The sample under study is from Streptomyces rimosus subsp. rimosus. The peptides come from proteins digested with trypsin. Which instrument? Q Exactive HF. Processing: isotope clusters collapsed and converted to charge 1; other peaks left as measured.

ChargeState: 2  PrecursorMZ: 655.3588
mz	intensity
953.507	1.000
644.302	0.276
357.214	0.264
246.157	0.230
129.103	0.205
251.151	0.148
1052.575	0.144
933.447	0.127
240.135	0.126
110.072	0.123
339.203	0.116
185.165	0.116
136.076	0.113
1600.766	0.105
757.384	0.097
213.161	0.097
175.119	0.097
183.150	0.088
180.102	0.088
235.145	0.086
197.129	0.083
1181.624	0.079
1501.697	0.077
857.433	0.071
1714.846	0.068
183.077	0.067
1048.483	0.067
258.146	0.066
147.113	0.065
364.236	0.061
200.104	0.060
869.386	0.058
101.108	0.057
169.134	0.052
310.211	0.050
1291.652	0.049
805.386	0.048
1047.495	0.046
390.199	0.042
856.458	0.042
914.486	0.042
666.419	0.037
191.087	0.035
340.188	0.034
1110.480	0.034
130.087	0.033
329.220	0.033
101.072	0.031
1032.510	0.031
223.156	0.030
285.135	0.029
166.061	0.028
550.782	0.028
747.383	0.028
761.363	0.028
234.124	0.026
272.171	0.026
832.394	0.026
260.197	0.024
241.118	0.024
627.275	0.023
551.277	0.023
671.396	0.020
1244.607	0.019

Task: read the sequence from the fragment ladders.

In neutral form, the 2+ precursor at m/z 655.3588 has a mass of 1308.703 Da.

y ladder, starting at 19.018 for water plus a proton, read from the C-terminus:
y1 175.119: +156.101 = R
y2 246.157: +71.038 = A
y 644.302: +398.145 = an unread stretch
y 757.384: +113.082 = L/I
y 856.458: +99.074 = V
y 953.507: +97.049 = P
y 1052.575: +99.068 = V
y 1181.624: +129.049 = E
What remains between the final y ion and the whole peptide (MH+)? 128.09 = K

b ladder as read from the N-terminus, with a proton (1.007) as the base:
b2 258.146: +257.139 = a gap that may be E + K, or R + T (this step gives no order)
b3 357.214: +99.068 = V
b 666.419: +309.205 = an unread stretch

Together the steps give KEVPVL[398.145 Da]AR, with each open stretch written as its mass. L stands for leucine or isoleucine, which have the same mass.

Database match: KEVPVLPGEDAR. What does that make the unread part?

- PGED: calculated 398.144, observed 398.145
Whole peptide: calculated 1308.704 Da, measured 1308.703.

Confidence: 99%
Peaks accounted for: {"a1+": 101.108, "int VP-CO": 169.134, "y1+": 175.119, "int VL-CO": 185.165, "int VP": 197.129, "int VL": 213.161, "b2-H2O+": 240.135, "b2-NH3+": 241.118, "y2+": 246.157, "b2+": 258.146, "int PVL": 310.211, "a3+": 329.220, "b3-H2O+": 339.203, "b3-NH3+": 340.188, "b3+": 357.214, "y6-NH3+": 627.275, "y6+": 644.302, "b6+": 666.419, "y7+": 757.384, "y8+": 856.458, "y9+": 953.507, "y10+": 1052.575, "y11+": 1181.624}